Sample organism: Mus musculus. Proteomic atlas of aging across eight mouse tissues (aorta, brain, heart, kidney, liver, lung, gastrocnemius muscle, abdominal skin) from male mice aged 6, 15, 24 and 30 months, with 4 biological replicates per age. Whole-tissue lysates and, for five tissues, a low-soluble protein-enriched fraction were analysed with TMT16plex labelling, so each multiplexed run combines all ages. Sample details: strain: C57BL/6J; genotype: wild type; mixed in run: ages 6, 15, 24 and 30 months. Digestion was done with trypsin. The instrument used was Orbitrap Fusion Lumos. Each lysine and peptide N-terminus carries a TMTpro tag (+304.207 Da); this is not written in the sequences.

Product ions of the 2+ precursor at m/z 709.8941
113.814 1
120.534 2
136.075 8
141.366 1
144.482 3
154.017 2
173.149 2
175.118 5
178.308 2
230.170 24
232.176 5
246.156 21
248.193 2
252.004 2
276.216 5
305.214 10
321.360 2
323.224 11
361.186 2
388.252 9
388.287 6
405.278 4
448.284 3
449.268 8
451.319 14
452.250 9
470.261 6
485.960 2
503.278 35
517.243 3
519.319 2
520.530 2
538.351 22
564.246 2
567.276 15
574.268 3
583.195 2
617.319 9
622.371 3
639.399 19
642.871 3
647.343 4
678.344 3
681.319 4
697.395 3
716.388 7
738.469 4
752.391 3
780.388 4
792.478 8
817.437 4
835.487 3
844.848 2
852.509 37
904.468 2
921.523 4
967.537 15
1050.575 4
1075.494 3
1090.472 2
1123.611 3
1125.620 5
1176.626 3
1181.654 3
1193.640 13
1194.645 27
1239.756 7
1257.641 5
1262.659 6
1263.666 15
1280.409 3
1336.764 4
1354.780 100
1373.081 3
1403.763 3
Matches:
#1 M(ox)N(deam)NVTSK (99%)
PTMs: oxidation on M1 and deamidation on N2
Formula: C47[13C]14H105N11[15N]4O20S
Precursor error: +0.3 ppm
Cleavages seen: 6 of 6
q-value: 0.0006
Protein match: V-type proton ATPase subunit C 2 (Atp6v1c2, Q99L60)
Protein positions: 22-28
Organism: Mus musculus
Neutral mass: 1417.774 Da
Stretches of unproven order: none
Annotated peaks: 451.319 (y1), 538.351 (y2), 639.399 (y3), 738.469 (y4), 852.509 (y5), 967.537 (y6), 452.250 (b1), 567.276 (b2), 681.319 (b3), 780.388 (b4), 622.371 (y3-NH3), 835.487 (y5-NH3), 503.278 (b2-CH4SO), 617.319 (b3-CH4SO), 716.388 (b4-CH4SO), 817.437 (b5-CH4SO), 904.468 (b6-CH4SO), 752.391 (a4), 305.214 (whole tag)